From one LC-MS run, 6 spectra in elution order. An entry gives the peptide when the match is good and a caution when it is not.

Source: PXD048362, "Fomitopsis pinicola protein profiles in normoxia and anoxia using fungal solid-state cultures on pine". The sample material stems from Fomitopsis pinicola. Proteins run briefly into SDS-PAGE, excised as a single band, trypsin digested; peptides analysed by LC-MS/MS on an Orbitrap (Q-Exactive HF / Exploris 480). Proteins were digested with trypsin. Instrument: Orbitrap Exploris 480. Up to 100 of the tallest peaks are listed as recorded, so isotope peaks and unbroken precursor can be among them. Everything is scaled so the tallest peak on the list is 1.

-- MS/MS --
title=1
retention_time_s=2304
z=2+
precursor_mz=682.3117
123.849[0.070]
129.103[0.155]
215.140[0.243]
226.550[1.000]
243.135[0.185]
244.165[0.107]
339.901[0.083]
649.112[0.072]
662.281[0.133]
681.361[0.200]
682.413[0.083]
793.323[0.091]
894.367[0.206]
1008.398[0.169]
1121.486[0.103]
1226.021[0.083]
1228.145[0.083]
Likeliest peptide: EILNTMDEGEGR
Estimated probability: 0.90
Also possible: -
Peaks accounted for: 662.281 = y6 | 793.323 = y7 | 894.367 = y8 | 1008.398 = y9 | 1121.486 = y10 | 243.135 = b2 | 215.140 = a2

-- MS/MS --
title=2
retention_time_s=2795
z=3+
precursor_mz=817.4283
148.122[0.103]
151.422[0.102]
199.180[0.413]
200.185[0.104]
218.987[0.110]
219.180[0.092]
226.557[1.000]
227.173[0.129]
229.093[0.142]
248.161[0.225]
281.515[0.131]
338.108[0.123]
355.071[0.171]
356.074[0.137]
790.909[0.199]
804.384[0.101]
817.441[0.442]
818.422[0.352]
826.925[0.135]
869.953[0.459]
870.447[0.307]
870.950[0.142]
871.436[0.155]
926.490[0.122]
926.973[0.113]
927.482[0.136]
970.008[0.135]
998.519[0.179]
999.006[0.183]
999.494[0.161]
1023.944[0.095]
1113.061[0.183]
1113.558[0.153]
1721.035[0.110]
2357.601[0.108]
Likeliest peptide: IINNGSISAYTPRPNTAPYTATK
Estimated probability: 0.90
Also possible: -
Peaks accounted for: 248.161 = y2 | 790.909 = y14 2+ | 869.953 = y16 2+ | 926.490 = y17 2+ | 970.008 = y18 2+ | 998.519 = y19 2+ | 227.173 = b2 | 199.180 = a2 | 200.185 = a2 M+1

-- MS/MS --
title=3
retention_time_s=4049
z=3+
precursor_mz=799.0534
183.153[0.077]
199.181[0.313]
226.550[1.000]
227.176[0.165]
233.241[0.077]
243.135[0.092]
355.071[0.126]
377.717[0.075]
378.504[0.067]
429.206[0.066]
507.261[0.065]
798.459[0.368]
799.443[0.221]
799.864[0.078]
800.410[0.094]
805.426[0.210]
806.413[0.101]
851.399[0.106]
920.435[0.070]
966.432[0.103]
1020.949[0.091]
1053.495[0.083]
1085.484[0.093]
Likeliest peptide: LLELEM(ox)EAQDKLDSQEQGFR
Estimated probability: 0.60
Also possible: another sequence or form (0.40)
Peaks accounted for: 507.261 = y4 | 851.399 = y7 | 966.432 = y8 | 227.176 = b2 | 199.181 = a2

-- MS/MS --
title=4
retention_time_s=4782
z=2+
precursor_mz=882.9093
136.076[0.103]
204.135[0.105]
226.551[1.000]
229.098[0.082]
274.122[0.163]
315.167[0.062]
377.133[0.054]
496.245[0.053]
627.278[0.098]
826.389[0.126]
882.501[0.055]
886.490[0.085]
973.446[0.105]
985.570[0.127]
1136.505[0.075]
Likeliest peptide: AAMLNQYFAQMYEGK
Estimated probability: 0.99
Also possible: -
Peaks accounted for: 204.135 = y2 | 496.245 = y4 | 627.278 = y5 | 826.389 = y7 | 973.446 = y8 | 1136.505 = y9 | 274.122 = b3 | 315.167 = y3-H2O | 136.076 = Y immonium

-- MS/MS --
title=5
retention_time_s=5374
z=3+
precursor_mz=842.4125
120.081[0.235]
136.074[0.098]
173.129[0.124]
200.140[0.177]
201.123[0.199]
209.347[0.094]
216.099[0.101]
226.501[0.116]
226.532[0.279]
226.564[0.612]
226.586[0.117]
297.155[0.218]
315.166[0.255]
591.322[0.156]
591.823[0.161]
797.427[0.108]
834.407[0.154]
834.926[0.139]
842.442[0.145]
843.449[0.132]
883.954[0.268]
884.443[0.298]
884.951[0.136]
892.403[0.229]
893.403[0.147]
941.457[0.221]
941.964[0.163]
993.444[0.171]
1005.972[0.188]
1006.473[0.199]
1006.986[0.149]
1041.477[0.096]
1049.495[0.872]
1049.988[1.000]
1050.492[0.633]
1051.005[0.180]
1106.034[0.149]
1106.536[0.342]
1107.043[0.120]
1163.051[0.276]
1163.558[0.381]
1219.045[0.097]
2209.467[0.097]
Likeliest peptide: VTNISEDVQENDLRDLFGTFGR
Estimated probability: 0.90
Also possible: -
Peaks accounted for: 797.427 = y7 | 591.322 = y10 2+ | 834.407 = y14 2+ | 883.954 = y15 2+ | 941.457 = y16 2+ | 1005.972 = y17 2+ | 1049.495 = y18 2+ | 1106.034 = y19 2+ | 1163.051 = y20 2+ | 201.123 = b2 | 315.166 = b3 | 297.155 = b3-H2O | 173.129 = a2 | 216.099 = int. TN | 120.081 = F immonium | 591.823 = y10 2+ M+1 | 941.964 = y16 2+ M+1 | 1006.473 = y17 2+ M+1 | 1049.988 = y18 2+ M+1 | 1050.492 = y18 2+ M+2 | 1106.536 = y19 2+ M+1 | 1107.043 = y19 2+ M+2 | 1163.558 = y20 2+ M+1

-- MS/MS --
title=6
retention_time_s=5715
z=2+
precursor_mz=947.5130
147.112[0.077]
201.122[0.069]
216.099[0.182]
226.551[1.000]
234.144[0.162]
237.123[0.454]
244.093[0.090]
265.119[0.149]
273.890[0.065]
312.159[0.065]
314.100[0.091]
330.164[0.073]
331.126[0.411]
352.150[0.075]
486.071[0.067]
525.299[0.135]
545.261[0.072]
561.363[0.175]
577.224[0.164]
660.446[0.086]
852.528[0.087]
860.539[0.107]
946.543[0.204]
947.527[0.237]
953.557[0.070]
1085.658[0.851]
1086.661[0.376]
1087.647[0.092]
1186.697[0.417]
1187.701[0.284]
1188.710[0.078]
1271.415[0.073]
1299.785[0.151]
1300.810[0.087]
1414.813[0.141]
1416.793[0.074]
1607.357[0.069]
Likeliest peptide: TYSQDITPQSLVTLLSK
Estimated probability: 0.99
Also possible: -
Peaks accounted for: 147.112 = y1 | 234.144 = y2 | 561.363 = y5 | 860.539 = y8 | 1085.658 = y10 | 1186.697 = y11 | 1299.785 = y12 | 1414.813 = y13 | 265.119 = b2 | 352.150 = b3 | 577.224 = b5-H2O | 237.123 = a2 | 201.122 = int. SL | 216.099 = int. SQ | 244.093 = int. QD | 330.164 = int. DIT | 331.126 = int. SQD | 525.299 = int. PQSLV | 1086.661 = y10 M+1 | 1187.701 = y11 M+1 | 1188.710 = y11 M+2